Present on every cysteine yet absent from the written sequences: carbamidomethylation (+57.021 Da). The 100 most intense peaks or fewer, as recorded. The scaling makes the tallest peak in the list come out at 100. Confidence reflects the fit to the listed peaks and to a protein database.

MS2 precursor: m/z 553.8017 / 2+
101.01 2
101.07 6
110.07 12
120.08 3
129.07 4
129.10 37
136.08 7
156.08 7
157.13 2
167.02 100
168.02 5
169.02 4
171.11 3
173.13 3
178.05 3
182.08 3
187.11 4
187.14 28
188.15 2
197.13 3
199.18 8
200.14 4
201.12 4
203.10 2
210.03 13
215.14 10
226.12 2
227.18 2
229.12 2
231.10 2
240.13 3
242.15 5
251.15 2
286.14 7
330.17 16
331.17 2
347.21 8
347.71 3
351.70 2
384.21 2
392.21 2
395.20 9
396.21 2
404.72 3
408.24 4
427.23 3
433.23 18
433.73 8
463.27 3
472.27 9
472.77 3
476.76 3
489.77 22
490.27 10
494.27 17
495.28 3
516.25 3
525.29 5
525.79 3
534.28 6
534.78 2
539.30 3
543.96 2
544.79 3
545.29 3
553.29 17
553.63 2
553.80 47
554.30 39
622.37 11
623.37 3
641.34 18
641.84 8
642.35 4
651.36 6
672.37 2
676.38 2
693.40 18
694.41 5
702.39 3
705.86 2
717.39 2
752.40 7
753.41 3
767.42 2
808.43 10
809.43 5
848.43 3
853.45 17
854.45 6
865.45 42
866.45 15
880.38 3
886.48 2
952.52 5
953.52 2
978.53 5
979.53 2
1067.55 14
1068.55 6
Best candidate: GAIGDAKVGRY
Match confidence: 99%
Other candidates: n/a
Modified residues: none
Molecular formula: C48H79N15O15
Calculated mass: 1105.5880 Da
Error: +0.8 ppm
Share of listed intensity explained: 43%
Bonds covered: 9 of 10
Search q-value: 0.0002
Species: Homo sapiens
Precursor neutral mass: 1105.589 Da
Order not shown by the fragments: G9-R10
Peak labels: 101.07: a2+, 129.07: b2+, 136.08: imm. Y, 182.08: y1+, 242.15: b3+, 286.14: internal IGD, 347.21: y6++, 347.71: y6++ iso1, 395.20: y3+, 396.21: y3+ iso1, 404.72: y7++, 433.23: y8++, 433.73: y8++ iso1, 463.27: b10++, 489.77: y9++, 490.27: y9++ iso1, 494.27: y4+, 495.28: y4+ iso1, 525.29: y10++, 525.79: y10++ iso1, 544.79: p-H2O++, 545.29: p-H2O++ iso1, 553.80: p++, 554.30: p++ iso1, 622.37: y5+, 623.37: y5+ iso1, 676.38: y6-NH3+, 693.40: y6+, 694.41: y6+ iso1, 808.43: y7+, 809.43: y7+ iso1, 848.43: y8-NH3+, 865.45: y8+, 866.45: y8+ iso1, 978.53: y9+, 979.53: y9+ iso1

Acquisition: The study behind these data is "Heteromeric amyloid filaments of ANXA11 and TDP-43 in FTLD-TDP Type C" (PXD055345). Sample: Homo sapiens. The sample: material: prefrontal cortex, sarkosyl-insoluble filament extract; clinical group: FTLD-TDP type C; extract: sarkosyl-insoluble, chymotrypsin digest; fraction: 2. enzyme=chymotrypsin. Fragmentation was carried out by HCD, with Q Exactive Plus as the instrument.